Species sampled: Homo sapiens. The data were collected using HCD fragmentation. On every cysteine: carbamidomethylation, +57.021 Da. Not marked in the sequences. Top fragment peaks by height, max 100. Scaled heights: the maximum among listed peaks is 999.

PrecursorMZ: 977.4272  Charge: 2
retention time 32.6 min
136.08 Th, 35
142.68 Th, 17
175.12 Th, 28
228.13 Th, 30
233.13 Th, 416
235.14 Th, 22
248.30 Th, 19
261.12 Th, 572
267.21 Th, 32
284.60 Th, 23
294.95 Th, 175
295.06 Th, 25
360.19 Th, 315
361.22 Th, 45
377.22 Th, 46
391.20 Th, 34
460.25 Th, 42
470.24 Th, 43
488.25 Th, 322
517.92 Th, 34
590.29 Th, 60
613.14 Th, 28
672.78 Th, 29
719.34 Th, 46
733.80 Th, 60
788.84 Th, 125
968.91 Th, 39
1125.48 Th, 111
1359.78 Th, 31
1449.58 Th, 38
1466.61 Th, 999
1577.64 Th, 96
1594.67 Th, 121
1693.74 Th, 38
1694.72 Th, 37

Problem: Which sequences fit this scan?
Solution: PYVQPEDENYENDSVR (almost certain, 99%)

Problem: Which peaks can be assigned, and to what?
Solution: immonium Y (136.08); y1 (175.12); internal VQ (228.13); a2 (233.13); b2 (261.12); b3 (360.19); y3 (361.22); a4 (460.25); b4-18 (470.24); b4 (488.25); y5 (590.29); y6 (719.34); y12^2 (733.80); y13-18^2 (788.84); parent-17^2 (968.91); y9 (1125.48); y12-17 (1449.58); y12 (1466.61); y13-17 (1577.64); y13 (1594.67); y14 (1693.74)

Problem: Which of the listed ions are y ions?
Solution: y1, y3, y5, y6, y9, y12, y13 and y14.

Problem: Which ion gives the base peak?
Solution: The m/z 1466.61 peak is y12, meaning the last 12 residues (PEDENYENDSVR), charge 1+.

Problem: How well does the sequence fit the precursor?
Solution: Against the calculated m/z of 977.4267, the error is +0.5 ppm.

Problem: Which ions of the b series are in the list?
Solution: b2, b3 and b4.